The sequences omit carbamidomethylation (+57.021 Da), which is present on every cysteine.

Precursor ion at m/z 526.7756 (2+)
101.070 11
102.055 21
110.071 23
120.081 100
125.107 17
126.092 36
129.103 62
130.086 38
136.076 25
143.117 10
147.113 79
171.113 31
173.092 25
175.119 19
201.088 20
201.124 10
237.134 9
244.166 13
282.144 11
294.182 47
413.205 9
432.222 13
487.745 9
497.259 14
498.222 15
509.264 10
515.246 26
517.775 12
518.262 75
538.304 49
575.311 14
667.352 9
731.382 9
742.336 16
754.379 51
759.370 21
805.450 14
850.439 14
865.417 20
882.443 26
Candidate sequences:
1. (ac)-KQSEPFFK, 0.99
PTMs: acetylation on the N-terminus; Monoisotopic mass: 1051.5338 Da; Mass error: +2.7 ppm; Explained intensity: 71%; Bonds covered: 6 of 7; Protein match: Glucose-6-phosphate 1-dehydrogenase (G6PD, P11413); Residues: 82-89; Species: Homo sapiens; Residues whose order the peaks leave open: P5-F6
What each peak is: 101.070: imm(Q), 102.055: imm(E), 120.081: imm(F), 129.103: y1-H2O+, 130.086: y1-NH3+, 143.117: a1+, 147.113: y1+, 171.113: b1+, 282.144: b2-NH3+, 294.182: y2+, 498.222: b4-NH3+, 515.246: b4+, 517.775: precursor-H2O++, 518.262: precursor-NH3++, 538.304: y4+, 667.352: y5+, 742.336: b6-NH3+, 754.379: y6+, 759.370: b6+, 865.417: y7-NH3+, 882.443: y7+

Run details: Organism of origin: Homo sapiens. Proteins were subjected to digestion with trypsin. Fragmentation method: HCD.